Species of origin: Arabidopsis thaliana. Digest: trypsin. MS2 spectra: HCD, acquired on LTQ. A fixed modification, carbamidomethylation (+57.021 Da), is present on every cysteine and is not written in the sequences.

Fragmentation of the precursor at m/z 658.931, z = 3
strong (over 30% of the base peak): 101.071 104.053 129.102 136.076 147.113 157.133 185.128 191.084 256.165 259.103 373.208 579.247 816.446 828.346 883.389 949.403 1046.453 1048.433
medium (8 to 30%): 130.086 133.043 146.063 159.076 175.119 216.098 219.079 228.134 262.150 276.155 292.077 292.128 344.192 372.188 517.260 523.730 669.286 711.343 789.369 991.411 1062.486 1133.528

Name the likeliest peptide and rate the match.
MSQCMYQYGDGHGSPEK
Confidence: near certain

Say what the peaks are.
147.11 (y(1)) | 276.16 (y(2)) | 373.21 (y(3)) | 517.26 (y(5)) | 711.34 (y(7)) | 883.39 (y(9)) | 1046.45 (y(10)) | 523.73 (y(10)++) | 669.29 (y(12)++) | 219.08 (b(2)) | 129.10 (y(1)-H2O) | 130.09 (y(1)-NH3) | 579.25 (y(11)-NH3++) | 191.08 (a(2)) | 101.07 (Q immonium) | 104.05 (M immonium) | 133.04 (C(cam) immonium) | 136.08 (Y immonium)

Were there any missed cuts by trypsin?
Missed cleavages: none.